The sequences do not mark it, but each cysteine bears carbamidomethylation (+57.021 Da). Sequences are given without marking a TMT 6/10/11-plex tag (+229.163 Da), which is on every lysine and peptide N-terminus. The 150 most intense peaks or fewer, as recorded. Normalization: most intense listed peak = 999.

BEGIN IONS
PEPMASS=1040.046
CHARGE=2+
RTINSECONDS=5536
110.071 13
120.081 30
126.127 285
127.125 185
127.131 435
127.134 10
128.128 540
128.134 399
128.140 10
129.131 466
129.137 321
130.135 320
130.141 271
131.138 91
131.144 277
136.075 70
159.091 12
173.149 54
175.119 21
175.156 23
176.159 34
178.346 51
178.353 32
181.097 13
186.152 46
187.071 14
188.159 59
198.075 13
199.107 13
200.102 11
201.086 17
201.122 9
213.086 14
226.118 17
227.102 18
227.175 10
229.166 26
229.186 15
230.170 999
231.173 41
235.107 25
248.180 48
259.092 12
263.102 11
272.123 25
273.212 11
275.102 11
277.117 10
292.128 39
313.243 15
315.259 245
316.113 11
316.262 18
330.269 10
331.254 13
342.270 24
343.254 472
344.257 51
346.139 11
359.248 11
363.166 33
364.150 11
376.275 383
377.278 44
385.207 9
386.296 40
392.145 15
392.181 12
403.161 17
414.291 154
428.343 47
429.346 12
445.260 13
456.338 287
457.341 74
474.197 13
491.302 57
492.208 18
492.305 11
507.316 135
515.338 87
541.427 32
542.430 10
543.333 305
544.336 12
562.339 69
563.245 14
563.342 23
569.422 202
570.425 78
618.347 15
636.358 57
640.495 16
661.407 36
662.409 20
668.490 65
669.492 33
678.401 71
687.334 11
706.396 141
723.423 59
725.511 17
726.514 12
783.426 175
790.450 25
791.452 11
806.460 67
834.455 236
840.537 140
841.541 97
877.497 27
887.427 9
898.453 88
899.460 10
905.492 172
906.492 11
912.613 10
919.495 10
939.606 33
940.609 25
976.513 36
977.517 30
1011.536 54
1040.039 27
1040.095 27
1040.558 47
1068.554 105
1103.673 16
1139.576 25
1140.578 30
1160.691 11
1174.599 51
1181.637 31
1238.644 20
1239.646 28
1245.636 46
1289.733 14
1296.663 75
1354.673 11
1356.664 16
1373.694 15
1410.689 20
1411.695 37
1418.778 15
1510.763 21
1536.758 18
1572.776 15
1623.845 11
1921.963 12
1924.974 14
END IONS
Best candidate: LAEYQAYIDFEMK
Reliability: confident, 99%
Molecular formula: C91[13C]8H149N17[15N]2O27S
Backbone bonds with an ion: 12 of 12
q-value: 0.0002
Observed mass: 2078.077 Da
Residues whose order the peaks leave open: none
Ions assigned: 230.170: whole tag; 128.128: reporter ion; 343.254: b1; 129.131: reporter ion; 127.131: reporter ion; 128.134: reporter ion; 376.275: y1; 129.137: reporter ion; 130.135: reporter ion; 543.333: b3; 126.127: reporter ion; 131.144: reporter ion; 130.141: reporter ion; 315.259: a1; 834.455: b5; 127.125: reporter ion; 783.426: y4; 905.492: b6; 414.291: b2; 706.396: b4; 507.316: y2; 1068.554: b7; 131.138: reporter ion; 898.453: y5; 515.338: a3; 1296.663: b9; 678.401: a4; 136.075: imm Y; 806.460: a5; 636.358: y3; 1011.536: y6; 1174.599: y7; 344.257: b1 13C; 1040.558: a7; 1245.636: y8; 377.278: y1 13C; 231.173: whole tag 13C; 386.296: a2; 292.128: internal YQ; 363.166: internal YQA; 1181.637: b8; 120.081: imm F; 877.497: a6; 1040.039: precursor++; 235.107: internal AY; 1536.758: y10; 316.262: a1 13C; 492.208: internal AEYQ; 201.086: internal AE; 1356.664: y9-NH3; 1572.776: b11; 618.347: y3-H2O; 1373.694: y9; 392.145: internal DFE; 544.336: b3 13C; 392.181: internal YID; 263.102: internal DF; 346.139: internal AEY-H2O; 359.248: y1-NH3; 364.150: internal AEY; 200.102: internal QA; 906.492: b6 13C; 277.117: internal FE; 899.460: y5 13C; 128.140: reporter ion; 127.134: reporter ion

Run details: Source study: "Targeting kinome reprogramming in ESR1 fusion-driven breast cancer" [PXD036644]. The study's record names Homo sapiens and Mus musculus. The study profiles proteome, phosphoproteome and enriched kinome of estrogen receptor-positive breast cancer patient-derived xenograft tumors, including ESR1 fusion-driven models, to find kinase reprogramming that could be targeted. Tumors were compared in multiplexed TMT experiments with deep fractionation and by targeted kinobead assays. The enzyme used for digestion was trypsin. MS/MS on LTQ Orbitrap, fragmentation by HCD.